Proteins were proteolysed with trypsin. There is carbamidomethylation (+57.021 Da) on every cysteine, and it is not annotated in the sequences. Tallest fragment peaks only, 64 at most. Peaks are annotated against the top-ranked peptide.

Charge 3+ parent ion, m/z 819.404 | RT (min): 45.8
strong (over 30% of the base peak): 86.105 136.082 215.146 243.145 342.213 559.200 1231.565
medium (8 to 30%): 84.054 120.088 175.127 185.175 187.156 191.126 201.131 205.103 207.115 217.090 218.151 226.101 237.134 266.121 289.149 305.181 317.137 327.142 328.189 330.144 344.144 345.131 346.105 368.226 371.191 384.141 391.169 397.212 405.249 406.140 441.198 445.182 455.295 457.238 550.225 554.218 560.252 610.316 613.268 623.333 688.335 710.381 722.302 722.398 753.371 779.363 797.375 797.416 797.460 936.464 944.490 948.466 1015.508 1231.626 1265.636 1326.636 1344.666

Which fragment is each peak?
y5 623.333
y6 710.381
y7 797.416
y8 944.490
y9 1015.508
y11 1231.565
y12 1344.666
y13(2+) 722.398
b3 342.213
b4 455.295
b12 1326.636
a2 215.146
int IVD 328.189

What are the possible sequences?
IEVIVDDDNVITDAFSSSTLFR - secure

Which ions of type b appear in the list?
b3, b4 and b12.

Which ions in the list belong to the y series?
y5, y6, y7, y8, y9, y11, y12 and y13.

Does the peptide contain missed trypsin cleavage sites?
Missed cleavages: none.